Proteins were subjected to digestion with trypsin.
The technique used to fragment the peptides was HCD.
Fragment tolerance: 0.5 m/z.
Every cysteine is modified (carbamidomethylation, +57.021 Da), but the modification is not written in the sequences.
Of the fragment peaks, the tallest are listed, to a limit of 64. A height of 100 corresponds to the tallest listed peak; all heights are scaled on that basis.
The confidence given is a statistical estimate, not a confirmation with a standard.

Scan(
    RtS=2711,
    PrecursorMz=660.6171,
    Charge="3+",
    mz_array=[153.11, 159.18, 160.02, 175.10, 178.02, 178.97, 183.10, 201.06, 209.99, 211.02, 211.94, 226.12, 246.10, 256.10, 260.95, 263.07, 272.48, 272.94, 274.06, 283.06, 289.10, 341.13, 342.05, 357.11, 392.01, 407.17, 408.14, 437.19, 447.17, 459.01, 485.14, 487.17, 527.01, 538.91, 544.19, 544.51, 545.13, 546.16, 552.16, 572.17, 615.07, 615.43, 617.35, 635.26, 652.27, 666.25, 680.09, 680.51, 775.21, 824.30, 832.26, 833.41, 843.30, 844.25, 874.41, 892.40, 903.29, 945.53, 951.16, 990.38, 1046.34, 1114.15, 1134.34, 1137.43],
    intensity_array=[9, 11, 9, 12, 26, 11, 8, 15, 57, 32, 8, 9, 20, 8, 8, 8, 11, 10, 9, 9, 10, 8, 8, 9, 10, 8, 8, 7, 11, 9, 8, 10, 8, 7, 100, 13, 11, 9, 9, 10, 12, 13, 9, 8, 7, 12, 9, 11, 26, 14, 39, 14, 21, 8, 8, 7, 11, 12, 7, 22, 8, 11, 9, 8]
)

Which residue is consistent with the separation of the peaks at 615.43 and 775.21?
Here the gap is 159.78, a match for cysteine (C) with carbamidomethylation with its residue mass of 160.03.

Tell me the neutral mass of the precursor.
1978.829 Da, calculated as (m/z − 1.00728) × 3.

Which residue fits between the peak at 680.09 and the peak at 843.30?
The distance between the peaks is 163.21, which fits the residue mass of tyrosine (Y), 163.06.

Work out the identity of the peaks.
175.10 [y1] | 289.10 [b2] | 341.13 [b5²⁺] | 447.17 [y4] | 544.19 [y5] | 615.43 [y6] | 652.27 [a5] | 680.09 [b5] | 775.21 [y7] | 832.26 [y8] | 833.41 [y8 isotope] | 843.30 [b6] | 844.25 [b6 isotope] | 903.29 [y9 or b16²⁺] | 990.38 [b7 or y10] | 1137.43 [y11]

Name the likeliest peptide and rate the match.
CKFDEYFSAGCAPGSQR
Posterior probability: 99%
Competing matches: -